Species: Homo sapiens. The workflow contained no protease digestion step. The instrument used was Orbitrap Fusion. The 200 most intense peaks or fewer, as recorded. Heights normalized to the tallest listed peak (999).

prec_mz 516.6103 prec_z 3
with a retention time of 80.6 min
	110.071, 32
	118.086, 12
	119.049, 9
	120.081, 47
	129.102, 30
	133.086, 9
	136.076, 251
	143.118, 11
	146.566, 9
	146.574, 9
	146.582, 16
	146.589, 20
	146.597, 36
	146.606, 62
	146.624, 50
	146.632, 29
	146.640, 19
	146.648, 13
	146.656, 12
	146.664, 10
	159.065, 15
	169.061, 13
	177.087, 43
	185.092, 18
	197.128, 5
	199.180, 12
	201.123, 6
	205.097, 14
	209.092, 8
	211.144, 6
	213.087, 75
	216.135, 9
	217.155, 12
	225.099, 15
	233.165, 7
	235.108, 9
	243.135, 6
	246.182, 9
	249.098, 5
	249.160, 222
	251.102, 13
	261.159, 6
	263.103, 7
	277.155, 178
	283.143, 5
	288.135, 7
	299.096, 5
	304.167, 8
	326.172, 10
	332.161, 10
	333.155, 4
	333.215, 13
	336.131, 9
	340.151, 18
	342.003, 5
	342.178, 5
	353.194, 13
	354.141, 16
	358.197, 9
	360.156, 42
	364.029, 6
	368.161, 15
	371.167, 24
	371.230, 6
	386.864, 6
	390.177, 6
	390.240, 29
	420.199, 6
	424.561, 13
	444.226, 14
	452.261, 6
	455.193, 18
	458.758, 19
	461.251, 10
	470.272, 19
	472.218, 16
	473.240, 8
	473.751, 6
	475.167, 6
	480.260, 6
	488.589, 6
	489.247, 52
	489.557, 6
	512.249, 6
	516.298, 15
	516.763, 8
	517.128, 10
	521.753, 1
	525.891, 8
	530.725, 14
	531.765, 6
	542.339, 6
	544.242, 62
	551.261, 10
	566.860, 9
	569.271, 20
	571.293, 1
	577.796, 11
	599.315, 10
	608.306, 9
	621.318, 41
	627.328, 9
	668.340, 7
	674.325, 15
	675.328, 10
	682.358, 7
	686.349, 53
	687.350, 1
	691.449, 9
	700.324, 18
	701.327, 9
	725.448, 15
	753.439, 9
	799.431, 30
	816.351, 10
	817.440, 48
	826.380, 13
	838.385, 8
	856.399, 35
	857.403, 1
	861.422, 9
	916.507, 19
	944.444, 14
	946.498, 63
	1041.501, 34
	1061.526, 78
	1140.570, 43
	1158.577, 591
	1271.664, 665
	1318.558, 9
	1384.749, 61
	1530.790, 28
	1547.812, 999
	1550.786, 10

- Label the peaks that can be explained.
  {"118.09": "y1 +V", "246.18": "y2 +K", "333.22": "y3 +S", "470.27": "y4 +H", "599.32": "y5 +E", "686.35": "y6 +S", "799.43": "y7 +L", "946.50": "y8 +F", "473.75": "y8^2", "1061.53": "y9 +D", "1158.58": "y10 +P", "386.86": "y10^3", "1271.66": "y11 +L", "424.56": "y11^3", "1384.75": "y12 +L", "277.16": "b2 +YL", "390.24": "b3 +L", "608.31": "b10^2", "452.26": "y4-H2O", "668.34": "y6-H2O", "1140.57": "y10-H2O", "627.33": "y11-H2O^2", "249.16": "a2", "1547.81": "prec", "185.09": "internal-PD-CO", "201.12": "internal-LS", "211.14": "internal-LP", "213.09": "internal-PD", "216.14": "internal-SK", "225.10": "internal-HS", "233.17": "internal-FL-CO", "235.11": "internal-DF-CO", "261.16": "internal-FL", "263.10": "internal-DF", "326.17": "internal-LPD", "336.13": "internal-SEH-H2O", "353.19": "internal-HSK", "354.14": "internal-SEH", "360.16": "internal-PDF", "473.24": "internal-LPDF", "110.07": "imm. H", "120.08": "imm. F", "136.08": "imm. Y", "687.35": "y6 13C"}

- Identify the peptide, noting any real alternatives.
  YLLPDFLSEHSKV
Conf.: confident, 99%